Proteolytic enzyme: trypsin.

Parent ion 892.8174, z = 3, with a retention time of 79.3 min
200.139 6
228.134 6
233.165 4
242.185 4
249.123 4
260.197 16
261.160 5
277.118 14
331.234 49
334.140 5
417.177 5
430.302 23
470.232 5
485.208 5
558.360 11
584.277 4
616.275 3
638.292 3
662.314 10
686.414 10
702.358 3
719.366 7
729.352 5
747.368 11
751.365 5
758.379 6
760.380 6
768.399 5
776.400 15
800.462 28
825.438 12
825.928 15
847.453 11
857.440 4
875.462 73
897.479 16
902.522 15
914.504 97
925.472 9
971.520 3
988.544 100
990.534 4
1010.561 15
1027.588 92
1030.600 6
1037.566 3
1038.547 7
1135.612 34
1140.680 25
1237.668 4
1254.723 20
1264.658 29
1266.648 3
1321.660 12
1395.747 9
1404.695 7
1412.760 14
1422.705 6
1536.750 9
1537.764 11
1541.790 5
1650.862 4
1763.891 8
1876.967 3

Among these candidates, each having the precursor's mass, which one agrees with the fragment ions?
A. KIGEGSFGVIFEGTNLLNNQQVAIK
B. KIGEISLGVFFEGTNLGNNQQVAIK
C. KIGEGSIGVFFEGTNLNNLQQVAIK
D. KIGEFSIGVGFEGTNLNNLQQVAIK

A fits best. Number of matched b and y ions: 23 for A, 10 for B, 18 for C and 18 for D.

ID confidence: firm, 99%
What each peak is: 260.20 (y2+); 331.23 (y3+); 430.30 (y4+); 558.36 (y5+); 686.41 (y6+); 800.46 (y7+); 914.50 (y8+); 1027.59 (y9+); 1140.68 (y10+); 1254.72 (y11+); 1412.76 (y13+); 242.19 (b2+); 719.37 (b7+); 776.40 (b8+); 875.46 (b9+); 988.54 (b10+); 1135.61 (b11+); 1264.66 (b12+); 1321.66 (b13+); 1422.71 (b14+); 1536.75 (b15+); 825.44 (b16++); 1876.97 (b18+); 897.48 (y8-NH3+); 1010.56 (y9-NH3+); 1237.67 (y11-NH3+); 1395.75 (y13-NH3+); 702.36 (b7-NH3+); 758.38 (b8-H2O+); 857.44 (b9-H2O+); 971.52 (b10-NH3+); 1404.70 (b14-H2O+); 760.38 (b15-NH3++); 200.14 (internal NL-CO); 228.13 (internal NL); 233.17 (internal IF-CO); 249.12 (internal FE-CO); 261.16 (internal IF); 277.12 (internal FE); 334.14 (internal FEG); 470.23 (internal LNNQ); 485.21 (internal NNQQ); 1537.76 (b15+ isotope)